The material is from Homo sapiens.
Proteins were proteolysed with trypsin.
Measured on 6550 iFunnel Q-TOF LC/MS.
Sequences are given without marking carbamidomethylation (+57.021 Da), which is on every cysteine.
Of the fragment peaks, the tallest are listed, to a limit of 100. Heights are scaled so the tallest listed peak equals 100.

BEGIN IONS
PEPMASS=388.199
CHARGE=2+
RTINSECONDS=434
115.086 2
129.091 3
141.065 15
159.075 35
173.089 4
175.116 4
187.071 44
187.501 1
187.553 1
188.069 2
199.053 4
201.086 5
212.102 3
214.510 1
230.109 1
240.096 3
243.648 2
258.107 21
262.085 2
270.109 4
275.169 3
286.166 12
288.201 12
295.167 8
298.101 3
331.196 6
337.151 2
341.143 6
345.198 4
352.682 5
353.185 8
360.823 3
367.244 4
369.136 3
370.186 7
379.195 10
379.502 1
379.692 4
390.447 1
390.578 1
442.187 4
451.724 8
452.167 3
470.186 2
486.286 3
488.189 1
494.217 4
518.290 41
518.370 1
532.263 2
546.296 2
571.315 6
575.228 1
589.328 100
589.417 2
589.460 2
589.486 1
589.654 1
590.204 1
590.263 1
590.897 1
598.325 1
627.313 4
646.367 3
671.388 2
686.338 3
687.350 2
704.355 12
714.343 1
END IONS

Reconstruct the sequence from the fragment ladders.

The precursor, m/z 388.199 with charge state 2+, has neutral mass 774.383 Da.

We read the y series from the C-terminus, starting from water plus a proton (19.018):
y1 175.116: +156.098 = R
y2 288.201: +113.085 = L/I
y4 518.290: +230.089 = a gap, perhaps E + T, or M + V
y5 589.328: +71.038 = A
y6 704.355: +115.027 = D
From the last y ion to the intact peptide (MH+): 71.04 = A

b-ion ladder, read starting at the N-terminus, from a single proton (1.007):
b(n) 187.071: +186.064 = a gap, perhaps W, or A + D, or E + G
b(n) 258.107: +71.036 = A
b(n) 488.189: +230.082 = a gap, perhaps E + T
Subtracting water and the last b ion from MH+: 269.19 = a gap, perhaps L/I + R

Result: ADA[gap 230.082]LR, incomplete where a mass is shown. L = Leu or Ile.

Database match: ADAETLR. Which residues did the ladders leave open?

230.082 Da is ET, whose residues add up to 230.090.
The whole peptide comes to 774.387 Da, against 774.383 measured.

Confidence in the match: 95%
Ion assignments:
* 159.075 = a2
* 175.116 = y1
* 187.071 = b2
* 201.086 = AE internal
* 230.109 = a3
* 240.096 = b3-H2O
* 258.107 = b3
* 286.166 = y5-H2O++
* 288.201 = y2
* 295.167 = y5++
* 352.682 = y6++
* 369.136 = b4-H2O
* 379.195 = p-H2O++
* 379.692 = p-NH3++
* 470.186 = b5-H2O
* 488.189 = b5
* 518.290 = y4
* 571.315 = y5-H2O
* 589.328 = y5
* 686.338 = y6-H2O
* 704.355 = y6